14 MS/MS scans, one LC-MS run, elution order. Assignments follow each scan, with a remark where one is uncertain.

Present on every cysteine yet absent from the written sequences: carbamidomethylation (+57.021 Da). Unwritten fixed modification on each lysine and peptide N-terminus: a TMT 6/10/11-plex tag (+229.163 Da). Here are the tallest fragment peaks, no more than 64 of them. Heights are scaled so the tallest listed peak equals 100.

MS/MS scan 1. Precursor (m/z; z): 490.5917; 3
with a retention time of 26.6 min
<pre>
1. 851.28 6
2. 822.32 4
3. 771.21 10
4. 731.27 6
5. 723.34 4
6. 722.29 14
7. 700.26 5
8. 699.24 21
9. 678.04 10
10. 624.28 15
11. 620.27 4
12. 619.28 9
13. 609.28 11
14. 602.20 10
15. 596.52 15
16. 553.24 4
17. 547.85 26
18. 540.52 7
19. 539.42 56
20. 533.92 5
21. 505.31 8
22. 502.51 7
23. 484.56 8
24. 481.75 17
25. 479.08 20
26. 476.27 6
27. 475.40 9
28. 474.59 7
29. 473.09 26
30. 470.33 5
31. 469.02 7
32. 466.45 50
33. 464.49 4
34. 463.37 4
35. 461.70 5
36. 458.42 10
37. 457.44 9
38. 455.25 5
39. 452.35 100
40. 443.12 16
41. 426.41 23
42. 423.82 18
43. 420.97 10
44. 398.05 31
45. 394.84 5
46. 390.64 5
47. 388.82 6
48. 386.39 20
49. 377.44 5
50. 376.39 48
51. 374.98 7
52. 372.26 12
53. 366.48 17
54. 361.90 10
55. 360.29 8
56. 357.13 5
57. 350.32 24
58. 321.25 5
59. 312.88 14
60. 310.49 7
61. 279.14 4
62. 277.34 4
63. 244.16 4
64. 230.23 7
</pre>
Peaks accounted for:
- y2, 539.42
- b6 2+, 466.45
- y1, 376.39
- b7 2+, 547.85
- y3 2+, 350.32
- y3, 699.24
- b5 2+, 386.39
- y4 2+, 423.82
- b4, 624.28
- b4 2+, 312.88
- b5, 771.21
- y2 13C, 540.52
- y1 13C, 377.44
- y3 13C, 700.26
- b3, 553.24
Top hit: HN[Deamidated]AAFCYK (highly likely, 90%)
PTMs: deamidation on N2
Precursor error: -0.4 ppm
Taxon: Homo sapiens
Order taken from the database: H1-A3

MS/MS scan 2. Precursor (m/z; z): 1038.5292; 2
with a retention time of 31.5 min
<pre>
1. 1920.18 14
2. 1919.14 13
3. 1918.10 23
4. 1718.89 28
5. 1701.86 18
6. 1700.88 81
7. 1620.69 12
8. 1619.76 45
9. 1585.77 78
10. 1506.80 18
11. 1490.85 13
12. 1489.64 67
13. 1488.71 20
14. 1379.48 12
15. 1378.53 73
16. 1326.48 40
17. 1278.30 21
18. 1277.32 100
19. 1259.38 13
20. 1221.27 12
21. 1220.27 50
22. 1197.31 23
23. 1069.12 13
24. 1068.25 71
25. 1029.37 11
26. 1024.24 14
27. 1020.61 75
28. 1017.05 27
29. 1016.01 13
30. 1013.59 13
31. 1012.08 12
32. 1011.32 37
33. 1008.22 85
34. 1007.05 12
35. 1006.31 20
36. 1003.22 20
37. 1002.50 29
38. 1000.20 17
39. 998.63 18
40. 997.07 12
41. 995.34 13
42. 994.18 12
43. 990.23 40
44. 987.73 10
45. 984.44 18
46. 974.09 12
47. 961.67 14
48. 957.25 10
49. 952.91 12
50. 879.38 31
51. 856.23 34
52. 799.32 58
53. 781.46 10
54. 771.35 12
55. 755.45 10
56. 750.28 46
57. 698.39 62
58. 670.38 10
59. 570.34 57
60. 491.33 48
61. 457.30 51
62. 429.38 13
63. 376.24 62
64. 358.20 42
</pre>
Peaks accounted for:
- y10, 1277.32
- y7, 1008.22
- b14, 1700.88
- b13, 1585.77
- y11, 1378.53
- b4, 698.39
- y1, 376.24
- b5, 799.32
- b3, 570.34
- b2, 457.30
- y9, 1220.27
- y2, 491.33
- y5, 750.28
- y13, 1619.76
- b1, 358.20
- b10, 1326.48
- b6, 856.23
- y6, 879.38
- y14, 1718.89
- y10 13C, 1278.30
- y12-H2O, 1488.71
- b14 13C, 1701.86
- y12, 1506.80
- a2, 429.38
- y11 13C, 1379.48
- y9 13C, 1221.27
- a5, 771.35
- y13 13C, 1620.69
- prec-H2O 2+, 1029.37
- b5-H2O, 781.46
- a4, 670.38
Top hit: QVIQTGPDEEGSDDK (almost certain, 99%)
PTMs: only the fixed ones
Precursor error: +0.7 ppm
Taxon: Homo sapiens
Order taken from the database: P7-D8, G11-D13

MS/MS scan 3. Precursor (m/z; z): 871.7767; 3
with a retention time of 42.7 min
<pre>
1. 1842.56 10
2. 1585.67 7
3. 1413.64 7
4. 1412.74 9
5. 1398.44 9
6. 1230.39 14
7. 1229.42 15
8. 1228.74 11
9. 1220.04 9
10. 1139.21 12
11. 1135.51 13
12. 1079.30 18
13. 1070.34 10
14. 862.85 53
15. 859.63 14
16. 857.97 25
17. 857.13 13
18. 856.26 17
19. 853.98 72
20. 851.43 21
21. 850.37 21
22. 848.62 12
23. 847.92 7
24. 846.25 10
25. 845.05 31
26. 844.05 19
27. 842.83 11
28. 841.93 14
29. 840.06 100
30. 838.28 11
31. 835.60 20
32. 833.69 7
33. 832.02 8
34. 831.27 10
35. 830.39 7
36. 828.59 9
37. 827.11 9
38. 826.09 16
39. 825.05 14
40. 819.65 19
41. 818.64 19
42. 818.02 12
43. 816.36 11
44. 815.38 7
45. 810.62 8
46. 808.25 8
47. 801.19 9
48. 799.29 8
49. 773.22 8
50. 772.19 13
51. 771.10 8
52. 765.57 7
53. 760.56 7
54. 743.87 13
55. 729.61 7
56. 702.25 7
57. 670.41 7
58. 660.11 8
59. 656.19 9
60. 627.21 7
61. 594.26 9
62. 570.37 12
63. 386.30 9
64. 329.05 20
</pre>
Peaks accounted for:
- y15 2+, 845.05
- y20 2+, 1135.51
- y14 2+, 772.19
- b12 2+, 743.87
- b7 or y19-NH3 2+, 1070.34
- y5, 656.19
- y6 2+, 386.30
- b20 2+, 1220.04
- b3, 594.26
- b10-H2O 2+, 670.41
Top hit: NLHQSNFSLSGAQIDDNNPRR selected as M+1 (about even, 45%) / NLHQSN[Deamidated]FSLSGAQIDDNNPRR (less likely, 5%)

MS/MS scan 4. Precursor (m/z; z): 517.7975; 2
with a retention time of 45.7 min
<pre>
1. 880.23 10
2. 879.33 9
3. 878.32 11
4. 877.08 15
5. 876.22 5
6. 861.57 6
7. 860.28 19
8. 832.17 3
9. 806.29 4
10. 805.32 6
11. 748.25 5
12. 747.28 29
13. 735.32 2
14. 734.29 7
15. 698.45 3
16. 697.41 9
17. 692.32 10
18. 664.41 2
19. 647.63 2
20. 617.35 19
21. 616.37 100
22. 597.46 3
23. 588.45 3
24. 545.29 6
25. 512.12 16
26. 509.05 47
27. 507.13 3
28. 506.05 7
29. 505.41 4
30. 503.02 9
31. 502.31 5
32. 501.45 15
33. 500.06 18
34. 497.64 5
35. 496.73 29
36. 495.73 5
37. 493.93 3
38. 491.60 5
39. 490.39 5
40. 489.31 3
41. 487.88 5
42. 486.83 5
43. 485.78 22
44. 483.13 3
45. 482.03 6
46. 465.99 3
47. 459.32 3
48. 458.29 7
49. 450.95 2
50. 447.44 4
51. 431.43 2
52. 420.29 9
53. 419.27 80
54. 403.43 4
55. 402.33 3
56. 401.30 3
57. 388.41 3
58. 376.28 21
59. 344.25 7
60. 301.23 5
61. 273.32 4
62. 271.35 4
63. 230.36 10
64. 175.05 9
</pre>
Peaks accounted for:
- b4, 616.37
- y3, 419.27
- prec-H2O 2+, 509.05
- b5, 747.28
- b6, 860.28
- b4 13C, 617.35
- b3, 501.45
- y3 13C, 420.29
- y1, 175.05
- y6, 734.29
- b5 13C, 748.25
- b1, 301.23
- b3 13C, 502.31
- a1, 273.32
- b2, 388.41
- y3-H2O, 401.30
- y6 13C, 735.32
Top hit: ASIN[Deamidated]MLR (almost certain, 99%)
PTMs: deamidation on N4
Precursor error: +1.1 ppm
Taxon: Homo sapiens
Order taken from the database: none

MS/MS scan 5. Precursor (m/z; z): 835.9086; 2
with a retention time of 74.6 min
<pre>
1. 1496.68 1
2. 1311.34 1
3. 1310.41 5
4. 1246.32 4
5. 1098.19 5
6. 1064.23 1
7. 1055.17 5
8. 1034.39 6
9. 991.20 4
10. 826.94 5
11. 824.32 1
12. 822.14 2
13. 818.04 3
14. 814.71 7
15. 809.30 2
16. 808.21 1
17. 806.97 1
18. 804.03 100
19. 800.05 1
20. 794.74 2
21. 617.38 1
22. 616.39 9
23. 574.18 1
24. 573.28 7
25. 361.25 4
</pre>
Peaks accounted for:
- y6, 616.39
- b3, 573.28
- y12, 1310.41
- prec-H2O 2+, 826.94
- b1, 361.25
- y12 13C, 1311.34
- b3 13C, 574.18
- y6 13C, 617.38
- b12, 1496.68
Top hit: MPN[Deamidated]GM[Oxidation]YDGSALIR (more likely than not, 65%)

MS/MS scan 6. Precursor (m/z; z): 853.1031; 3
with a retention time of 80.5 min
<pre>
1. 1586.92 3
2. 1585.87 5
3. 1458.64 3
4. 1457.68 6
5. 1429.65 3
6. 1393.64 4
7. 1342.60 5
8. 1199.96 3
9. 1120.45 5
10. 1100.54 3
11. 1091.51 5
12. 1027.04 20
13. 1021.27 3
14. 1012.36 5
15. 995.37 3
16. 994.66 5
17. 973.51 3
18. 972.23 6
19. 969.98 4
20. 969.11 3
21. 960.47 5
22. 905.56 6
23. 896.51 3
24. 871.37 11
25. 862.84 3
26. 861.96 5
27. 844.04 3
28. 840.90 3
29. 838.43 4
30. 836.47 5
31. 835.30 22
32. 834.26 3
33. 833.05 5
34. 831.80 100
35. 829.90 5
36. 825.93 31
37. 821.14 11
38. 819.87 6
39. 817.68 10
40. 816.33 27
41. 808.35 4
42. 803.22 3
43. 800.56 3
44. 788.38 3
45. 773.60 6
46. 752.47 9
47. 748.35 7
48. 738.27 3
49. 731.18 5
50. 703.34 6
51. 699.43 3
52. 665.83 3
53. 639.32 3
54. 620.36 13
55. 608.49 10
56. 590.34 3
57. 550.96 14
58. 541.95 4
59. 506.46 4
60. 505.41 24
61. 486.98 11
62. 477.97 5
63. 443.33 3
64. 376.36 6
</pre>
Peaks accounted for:
- b5, 816.33
- y2, 505.41
- y5, 835.30
- b18 2+, 1027.04
- y8 2+, 550.96
- y3, 620.36
- y15 2+, 871.37
- y6 2+, 486.98
- y9 2+, 608.49
- y4, 748.35
- b16 2+, 905.56
- b12, 1457.68
- b4, 703.34
- y1, 376.36
- y13 2+, 773.60
- b14, 1585.87
- b19 2+, 1091.51
- y5 13C, 836.47
- b15 2+, 861.96
- b11, 1342.60
- y2 13C, 506.46
- y8, 1100.54
- b14 13C, 1586.92
- b12 13C, 1458.64
- b2, 443.33
- b3, 590.34
- y10 2+, 665.83
Top hit: NVM[Oxidation]LLPVGSADDGAHSQN[Deamidated]EK (almost certain, 98%)
PTMs: oxidation on M3 and deamidation on N18
Precursor error: -0.8 ppm
Taxon: Homo sapiens
Order taken from the database: N1-V2, P6-V7, G8-A10, G13-A14

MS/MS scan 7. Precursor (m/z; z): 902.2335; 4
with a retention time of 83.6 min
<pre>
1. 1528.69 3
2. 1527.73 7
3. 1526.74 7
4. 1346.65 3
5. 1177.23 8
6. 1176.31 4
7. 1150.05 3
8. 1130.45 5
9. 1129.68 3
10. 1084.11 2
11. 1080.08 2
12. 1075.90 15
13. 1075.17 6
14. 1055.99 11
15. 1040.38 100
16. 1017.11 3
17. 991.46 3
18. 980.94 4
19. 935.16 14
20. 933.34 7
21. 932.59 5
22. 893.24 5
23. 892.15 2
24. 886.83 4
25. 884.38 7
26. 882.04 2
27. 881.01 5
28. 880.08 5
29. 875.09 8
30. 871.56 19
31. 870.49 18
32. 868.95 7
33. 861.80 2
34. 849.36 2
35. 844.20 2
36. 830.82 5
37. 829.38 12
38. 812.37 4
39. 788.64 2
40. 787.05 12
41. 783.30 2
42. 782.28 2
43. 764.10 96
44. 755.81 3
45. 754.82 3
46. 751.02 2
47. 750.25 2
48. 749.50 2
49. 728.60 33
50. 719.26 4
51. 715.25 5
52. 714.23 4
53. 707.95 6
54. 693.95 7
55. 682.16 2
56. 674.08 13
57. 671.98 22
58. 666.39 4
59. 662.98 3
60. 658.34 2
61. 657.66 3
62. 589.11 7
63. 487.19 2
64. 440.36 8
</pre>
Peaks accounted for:
- y18 2+, 1040.38
- b12 2+, 764.10
- b11 2+, 728.60
- b10 2+, 671.98
- y19 2+, 1075.90
- y16 2+, 935.16
- y10 2+, 674.08
- y12 2+, 787.05
- b26 3+, 1055.99
- y4, 440.36
- b12, 1526.74
- b12 13C, 1527.73
- b4, 715.25
- y6, 666.39
- b18 2+, 1017.11
- y17 2+, 991.46
- y10, 1346.65
Top hit: REEAEESGPQLAPLGAPAPEPKPEPEPPAR selected as M+1 (almost certain, 99%)
PTMs: only the fixed ones
Taxon: Homo sapiens
Order taken from the database: R1-A4, E5-Q10, G15-A18, P19-E20, P21-E24, P25-E26, P27-R30

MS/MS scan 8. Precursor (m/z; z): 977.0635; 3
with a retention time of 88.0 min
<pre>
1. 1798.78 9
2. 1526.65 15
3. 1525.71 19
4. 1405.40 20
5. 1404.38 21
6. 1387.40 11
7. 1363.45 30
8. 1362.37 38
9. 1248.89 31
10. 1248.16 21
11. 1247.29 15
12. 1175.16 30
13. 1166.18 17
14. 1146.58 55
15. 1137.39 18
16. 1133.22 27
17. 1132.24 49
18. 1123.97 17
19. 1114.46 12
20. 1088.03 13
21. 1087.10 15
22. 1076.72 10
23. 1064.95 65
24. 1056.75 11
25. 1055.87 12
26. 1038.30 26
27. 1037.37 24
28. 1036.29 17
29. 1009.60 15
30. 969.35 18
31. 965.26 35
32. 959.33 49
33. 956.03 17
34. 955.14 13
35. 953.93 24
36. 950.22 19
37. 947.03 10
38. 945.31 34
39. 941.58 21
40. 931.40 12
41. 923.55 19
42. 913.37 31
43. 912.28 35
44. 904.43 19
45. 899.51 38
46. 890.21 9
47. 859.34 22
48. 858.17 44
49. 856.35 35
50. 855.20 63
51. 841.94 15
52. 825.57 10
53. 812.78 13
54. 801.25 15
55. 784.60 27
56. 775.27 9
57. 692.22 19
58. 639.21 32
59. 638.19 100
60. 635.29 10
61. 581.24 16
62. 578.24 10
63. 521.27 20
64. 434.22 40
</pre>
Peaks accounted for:
- y6, 638.19
- b19 2+, 1064.95
- b7, 855.20
- b20 2+, 1146.58
- b10, 1132.24
- y8, 858.17
- y4, 434.22
- b12, 1362.37
- y16 2+, 899.51
- b7 13C, 856.35
- b8, 912.28
- y6 13C, 639.21
- b22 2+, 1248.89
- b21 2+, 1175.16
- b12 13C, 1363.45
- y14 2+, 784.60
- b10 13C, 1133.22
- y19 2+, 1038.30
- y8 13C, 859.34
- y13, 1404.38
- y13 13C, 1405.40
- b6, 692.22
- b20-H2O 2+, 1137.39
- b9, 969.35
- b18 2+, 1036.29
- y18 2+, 1009.60
- y15 2+, 841.94
- y7, 801.25
- b11, 1247.29
- b19-H2O 2+, 1055.87
- b5, 635.29
- b4, 578.24
- y14-H2O 2+, 775.27
- y16-H2O 2+, 890.21
Top hit: GAYGGGYGGYDDYN[Ammonia-loss]GYNDGYGFGSDR (about even, 55%) / GAYGGGYGGYDDYNGYN[Ammonia-loss]DGYGFGSDR (less likely, 15%)

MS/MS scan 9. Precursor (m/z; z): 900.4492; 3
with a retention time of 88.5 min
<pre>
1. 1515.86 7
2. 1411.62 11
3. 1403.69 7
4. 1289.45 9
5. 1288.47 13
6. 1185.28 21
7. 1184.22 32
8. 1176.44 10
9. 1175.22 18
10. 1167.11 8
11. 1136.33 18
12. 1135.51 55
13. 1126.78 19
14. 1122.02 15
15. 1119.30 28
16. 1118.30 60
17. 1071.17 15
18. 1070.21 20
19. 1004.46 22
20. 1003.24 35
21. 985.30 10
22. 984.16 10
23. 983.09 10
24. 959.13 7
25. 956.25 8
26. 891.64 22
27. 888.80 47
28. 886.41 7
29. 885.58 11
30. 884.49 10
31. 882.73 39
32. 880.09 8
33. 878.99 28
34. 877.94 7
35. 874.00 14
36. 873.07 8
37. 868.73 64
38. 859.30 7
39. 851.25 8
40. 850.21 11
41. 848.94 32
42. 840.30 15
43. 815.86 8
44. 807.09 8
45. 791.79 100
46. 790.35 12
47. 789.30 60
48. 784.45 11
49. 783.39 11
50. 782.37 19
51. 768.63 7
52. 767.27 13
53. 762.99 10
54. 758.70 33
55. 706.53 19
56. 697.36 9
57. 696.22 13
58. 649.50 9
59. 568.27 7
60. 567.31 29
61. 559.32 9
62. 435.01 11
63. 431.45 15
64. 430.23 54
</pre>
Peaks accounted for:
- y15 2+, 791.79
- b8, 1118.30
- b5, 789.30
- y21 2+ or b19 2+, 1135.51
- y4 or b2, 430.23
- b7, 1003.24
- b12 2+, 758.70
- y11 or b20 2+, 1184.22
- y16 2+, 848.94
- y5, 567.31
- b8 13C, 1119.30
- y10, 1070.21
- y15-H2O 2+, 782.37
- y13 2+, 706.53
- y6, 696.22
- b10, 1288.47
- y7, 767.27
- b5 13C, 790.35
- y13, 1411.62
- y14 2+, 762.99
- b7-H2O, 985.30
- y9, 983.09
- b10 13C, 1289.45
- b3, 559.32
- y12 2+, 649.50
- y18 2+, 956.25
- b12, 1515.86
- y5 13C, 568.27
- b14 2+, 859.30
Top hit: SLETEITN[Deamidated]GINLNSDTAEHPGTR (almost certain, 98%)
PTMs: deamidation on N8
Precursor error: +0.3 ppm
Taxon: Homo sapiens
Order taken from the database: S1-E3, T4-E5, I6-T7, D15-T16, H19-R23

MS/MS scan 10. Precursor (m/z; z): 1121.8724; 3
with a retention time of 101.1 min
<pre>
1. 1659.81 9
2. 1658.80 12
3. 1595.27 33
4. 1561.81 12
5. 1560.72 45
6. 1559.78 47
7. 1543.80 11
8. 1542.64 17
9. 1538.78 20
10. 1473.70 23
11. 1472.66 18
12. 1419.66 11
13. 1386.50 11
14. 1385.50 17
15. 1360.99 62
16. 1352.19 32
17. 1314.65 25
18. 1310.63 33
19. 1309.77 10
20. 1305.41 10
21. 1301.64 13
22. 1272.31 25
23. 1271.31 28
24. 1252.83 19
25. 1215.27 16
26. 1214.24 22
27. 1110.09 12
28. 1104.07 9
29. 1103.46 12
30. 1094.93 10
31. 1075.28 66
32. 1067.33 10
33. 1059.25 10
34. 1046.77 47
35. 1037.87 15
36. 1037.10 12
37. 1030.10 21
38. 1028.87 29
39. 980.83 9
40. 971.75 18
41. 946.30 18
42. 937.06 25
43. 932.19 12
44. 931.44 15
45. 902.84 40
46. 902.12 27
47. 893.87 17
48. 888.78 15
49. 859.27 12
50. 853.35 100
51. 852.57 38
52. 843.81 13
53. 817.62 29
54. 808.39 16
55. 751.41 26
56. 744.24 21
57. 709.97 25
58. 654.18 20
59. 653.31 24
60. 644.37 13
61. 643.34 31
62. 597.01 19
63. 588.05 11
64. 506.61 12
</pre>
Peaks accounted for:
- b12 2+, 853.35
- b17 2+, 1075.28
- b23 2+, 1360.99
- b16 2+, 1046.77
- b13 2+, 902.84
- b22 2+, 1310.63
- b27 2+, 1595.27
- b23-H2O 2+, 1352.19
- y5, 643.34
- b11 2+, 817.62
- y12, 1271.31
- b14-H2O 2+, 937.06
- b9 2+, 709.97
- y12 13C, 1272.31
- b8 2+, 653.31
- y14, 1473.70
- y6, 744.24
- b26 2+, 1538.78
- b7 2+, 597.01
- b14 2+, 946.30
- b22-H2O 2+, 1301.64
- y5 13C, 644.37
- y7, 859.27
- b8, 1305.41
Top hit: QICCHTYLLTNAVSSN[Deamidated]GPSGNDTPEELR (less likely, 30%) / QICCHTYLLTNAVSSNGPSGNDTPEELR selected as M+1 (less likely, 30%) / QICCHTYLLTN[Deamidated]AVSSNGPSGNDTPEELR (less likely, 15%)

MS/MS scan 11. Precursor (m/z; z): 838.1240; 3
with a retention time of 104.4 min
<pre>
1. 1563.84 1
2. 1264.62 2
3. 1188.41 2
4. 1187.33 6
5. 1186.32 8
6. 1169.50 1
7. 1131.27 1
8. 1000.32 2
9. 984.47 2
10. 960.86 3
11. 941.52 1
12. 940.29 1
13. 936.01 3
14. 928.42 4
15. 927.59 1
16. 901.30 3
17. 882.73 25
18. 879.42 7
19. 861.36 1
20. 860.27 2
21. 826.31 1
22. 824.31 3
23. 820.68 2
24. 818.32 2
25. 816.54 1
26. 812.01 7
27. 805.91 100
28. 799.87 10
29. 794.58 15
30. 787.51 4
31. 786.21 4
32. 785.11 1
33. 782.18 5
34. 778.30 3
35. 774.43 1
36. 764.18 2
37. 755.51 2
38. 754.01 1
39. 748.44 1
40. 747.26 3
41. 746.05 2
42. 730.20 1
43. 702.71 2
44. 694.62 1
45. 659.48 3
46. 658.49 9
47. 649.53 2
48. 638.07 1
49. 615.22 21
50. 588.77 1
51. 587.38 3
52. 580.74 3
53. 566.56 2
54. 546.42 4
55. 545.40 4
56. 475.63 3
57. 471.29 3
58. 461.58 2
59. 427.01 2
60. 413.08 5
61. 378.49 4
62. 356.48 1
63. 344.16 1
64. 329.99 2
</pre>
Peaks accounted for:
- prec-H3PO4 3+, 805.91
- b8-H3PO4 2+, 615.22
- b2, 658.49
- b3 2+, 378.49
- b1, 587.38
- b14-H3PO4 2+, 936.01
- y7, 747.26
- b2 13C, 659.48
- b11-H3PO4 2+, 778.30
- b14 2+, 984.47
- b4 2+, 427.01
- y7 13C, 748.44
Top hit: KAPPPPIS[Phospho]PTQLSDVSSPR (highly likely, 95%)
PTMs: phosphorylation on S8
Precursor error: -0.1 ppm
Taxon: Homo sapiens
Order taken from the database: P5-L12, S13-D14, V15-R19

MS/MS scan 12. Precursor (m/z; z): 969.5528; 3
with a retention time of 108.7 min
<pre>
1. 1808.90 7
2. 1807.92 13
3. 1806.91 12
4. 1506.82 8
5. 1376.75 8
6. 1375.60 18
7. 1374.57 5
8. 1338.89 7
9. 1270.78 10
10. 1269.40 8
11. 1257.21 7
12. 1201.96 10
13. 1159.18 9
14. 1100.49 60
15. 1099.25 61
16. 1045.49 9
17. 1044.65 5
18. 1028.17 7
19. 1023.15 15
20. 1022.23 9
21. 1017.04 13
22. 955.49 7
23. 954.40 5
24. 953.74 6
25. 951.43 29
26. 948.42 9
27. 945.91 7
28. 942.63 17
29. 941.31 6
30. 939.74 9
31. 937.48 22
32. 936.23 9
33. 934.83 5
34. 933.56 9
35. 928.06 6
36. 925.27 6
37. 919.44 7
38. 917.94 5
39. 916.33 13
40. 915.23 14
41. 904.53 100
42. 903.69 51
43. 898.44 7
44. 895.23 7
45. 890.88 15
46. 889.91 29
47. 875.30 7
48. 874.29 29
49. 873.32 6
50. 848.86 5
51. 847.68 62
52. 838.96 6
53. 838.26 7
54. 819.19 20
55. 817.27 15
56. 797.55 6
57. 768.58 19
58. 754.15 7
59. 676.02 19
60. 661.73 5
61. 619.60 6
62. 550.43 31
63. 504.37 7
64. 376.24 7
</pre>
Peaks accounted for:
- b12 2+, 904.53
- b11 2+, 847.68
- y8, 1099.25
- y8 2+, 550.43
- y6, 874.29
- b10 2+, 819.19
- b7 2+, 676.02
- b9 2+, 768.58
- y5, 817.27
- b14 2+, 1017.04
- b12 13C, 1807.92
- b12, 1806.91
- b18 2+, 1201.96
- b15 2+, 1045.49
- y16 2+, 939.74
- y10, 1269.40
- y6 13C, 875.30
- y2, 504.37
- y1, 376.24
Top hit: YYNKPLLGQTGLPQGPSEQK selected as M+1 (almost certain, 98%)
PTMs: only the fixed ones
Taxon: Homo sapiens
Order taken from the database: Y1-K4, P5-L7, G8-Q9, P13-Q14, P16-E18

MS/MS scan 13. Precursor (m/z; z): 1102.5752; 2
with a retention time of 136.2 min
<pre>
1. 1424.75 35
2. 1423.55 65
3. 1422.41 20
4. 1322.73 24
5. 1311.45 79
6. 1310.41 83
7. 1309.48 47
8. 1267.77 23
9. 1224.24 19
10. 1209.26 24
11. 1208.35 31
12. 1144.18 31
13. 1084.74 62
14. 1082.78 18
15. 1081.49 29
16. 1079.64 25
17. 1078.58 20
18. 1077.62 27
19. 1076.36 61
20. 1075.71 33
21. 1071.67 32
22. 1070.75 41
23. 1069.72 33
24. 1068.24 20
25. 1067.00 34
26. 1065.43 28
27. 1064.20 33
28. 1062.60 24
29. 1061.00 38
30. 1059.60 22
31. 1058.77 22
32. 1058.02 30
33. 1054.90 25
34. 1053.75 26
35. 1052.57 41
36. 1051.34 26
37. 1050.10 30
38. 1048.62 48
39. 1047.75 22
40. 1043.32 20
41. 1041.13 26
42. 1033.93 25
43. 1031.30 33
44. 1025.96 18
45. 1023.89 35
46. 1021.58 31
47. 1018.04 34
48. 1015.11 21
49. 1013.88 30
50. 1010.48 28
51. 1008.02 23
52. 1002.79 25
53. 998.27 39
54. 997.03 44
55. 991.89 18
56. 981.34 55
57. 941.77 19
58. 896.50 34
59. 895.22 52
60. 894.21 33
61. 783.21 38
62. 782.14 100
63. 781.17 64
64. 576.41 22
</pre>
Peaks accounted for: no assignments
Top hit: no peptide assigned

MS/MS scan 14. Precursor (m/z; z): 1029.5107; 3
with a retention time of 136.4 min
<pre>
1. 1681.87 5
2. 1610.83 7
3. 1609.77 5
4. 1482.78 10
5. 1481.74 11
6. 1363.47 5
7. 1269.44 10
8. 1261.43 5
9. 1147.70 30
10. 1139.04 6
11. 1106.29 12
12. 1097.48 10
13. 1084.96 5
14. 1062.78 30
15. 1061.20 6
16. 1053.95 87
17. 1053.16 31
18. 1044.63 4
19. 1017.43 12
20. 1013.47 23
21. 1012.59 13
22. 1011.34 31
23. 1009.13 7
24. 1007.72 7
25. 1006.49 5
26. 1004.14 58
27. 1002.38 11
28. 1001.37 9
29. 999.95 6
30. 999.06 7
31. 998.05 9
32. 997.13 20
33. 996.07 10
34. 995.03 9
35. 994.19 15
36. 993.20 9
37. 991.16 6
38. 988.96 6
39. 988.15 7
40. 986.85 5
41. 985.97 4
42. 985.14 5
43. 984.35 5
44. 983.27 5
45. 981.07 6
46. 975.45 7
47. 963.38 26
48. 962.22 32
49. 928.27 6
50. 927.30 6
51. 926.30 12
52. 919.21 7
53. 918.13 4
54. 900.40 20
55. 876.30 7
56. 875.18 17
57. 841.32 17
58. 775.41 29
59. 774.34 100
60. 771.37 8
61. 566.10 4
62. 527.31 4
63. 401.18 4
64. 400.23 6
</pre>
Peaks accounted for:
- y7, 774.34
- b17-H2O 2+, 1053.95
- y9, 962.22
- b8, 1147.70
- b17 2+, 1062.78
- y7 13C, 775.41
- b16 2+, 1013.47
- b13 2+, 841.32
- y8 or y16-H2O 2+, 875.18
- b18 2+, 1106.29
- b18-H2O 2+, 1097.48
- b12, 1610.83
- b13, 1681.87
- b3, 527.31
Top hit: LLAYNN[Deamidated]IDDGYQADQTVSTPGCVSVR (less likely, 30%) / LLAYNNIDDGYQADQTVSTPGCVSVR selected as M+1 (less likely, 30%) / LLAYN[Deamidated]NIDDGYQADQTVSTPGCVSVR (less likely, 25%) / LLAYNNIDDGYQ[Deamidated]ADQTVSTPGCVSVR (less likely, 5%)
Taxon: Homo sapiens

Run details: Sample: Homo sapiens. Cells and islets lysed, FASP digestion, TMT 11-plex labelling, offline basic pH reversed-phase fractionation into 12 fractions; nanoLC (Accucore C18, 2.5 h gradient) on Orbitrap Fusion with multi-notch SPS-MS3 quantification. Conditions of this sample: run type: fraction series; material: hiPSC-derived pancreatic endocrine cells and adult pancreatic islets (mixed in TMT pool); extract: basic pH reversed-phase peptide fraction. Proteins were digested with trypsin. Fragmentation: CID; instrument: Orbitrap Fusion. Fragments were measured at unit resolution, so match them within 0.5 m/z.